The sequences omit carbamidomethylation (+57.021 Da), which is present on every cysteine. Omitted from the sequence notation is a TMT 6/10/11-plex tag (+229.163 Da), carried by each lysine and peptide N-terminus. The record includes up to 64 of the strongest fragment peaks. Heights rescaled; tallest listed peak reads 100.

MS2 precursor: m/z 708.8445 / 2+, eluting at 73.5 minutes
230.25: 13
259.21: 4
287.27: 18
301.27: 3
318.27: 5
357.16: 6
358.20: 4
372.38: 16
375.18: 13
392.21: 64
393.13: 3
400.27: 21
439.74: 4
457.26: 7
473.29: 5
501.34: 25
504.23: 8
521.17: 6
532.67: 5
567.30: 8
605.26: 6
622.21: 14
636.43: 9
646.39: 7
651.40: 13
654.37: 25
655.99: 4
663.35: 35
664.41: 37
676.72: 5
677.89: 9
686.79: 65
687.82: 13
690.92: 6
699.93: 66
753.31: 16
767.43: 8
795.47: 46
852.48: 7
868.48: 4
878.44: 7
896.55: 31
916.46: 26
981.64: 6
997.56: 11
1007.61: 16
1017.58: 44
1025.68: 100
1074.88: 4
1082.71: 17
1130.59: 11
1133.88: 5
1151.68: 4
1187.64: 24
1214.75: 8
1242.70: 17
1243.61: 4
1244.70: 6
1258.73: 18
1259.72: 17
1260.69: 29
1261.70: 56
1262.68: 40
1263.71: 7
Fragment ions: b7 at 1025.68, p-H2O(2+) at 699.93, y3 at 392.21, b5 at 795.47, y8 at 1017.58, b4 at 664.41, b6 at 896.55, y7 at 916.46, b3 at 501.34, b2 at 400.27, b1 at 287.27, b8 at 1082.71, b9 at 1242.70, y6 at 753.31, a2 at 372.38, b7-H2O at 1007.61, y5 at 622.21, y3-NH3 at 375.18, a7 at 997.56, y9 at 1130.59, a4 at 636.43, y4-NH3 at 504.23, a5 at 767.43, b4-H2O at 646.39, b6-H2O at 878.44, y4 at 521.17, y5-NH3 at 605.26, y2-NH3 at 318.27, a3 at 473.29, b9 iso1 at 1243.61, a1 at 259.21, a6 at 868.48, y3 iso1 at 393.13
Candidates: {"GLTYMTEGCR": "99%"}
Protein match: Uncharacterized protein (PAPYR_7483, A0ABQ8UD57) | Precursor neutral mass: 1415.674 Da | Residues the ladder does not order: none

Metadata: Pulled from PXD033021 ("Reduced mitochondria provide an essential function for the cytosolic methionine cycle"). The sample is from Paratrimastix pyriformis. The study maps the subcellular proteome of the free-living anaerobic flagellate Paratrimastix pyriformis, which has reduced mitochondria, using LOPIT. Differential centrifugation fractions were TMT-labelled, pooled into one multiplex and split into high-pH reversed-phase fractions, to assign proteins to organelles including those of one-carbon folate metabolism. Sample details: material: cells; tmt channels: differential centrifugation subcellular fractions (LOPIT). The protein sample was treated with trypsin for digestion. Run on Orbitrap Fusion, fragmented with CID. Low-resolution MS/MS; allow 0.5 m/z on fragment masses.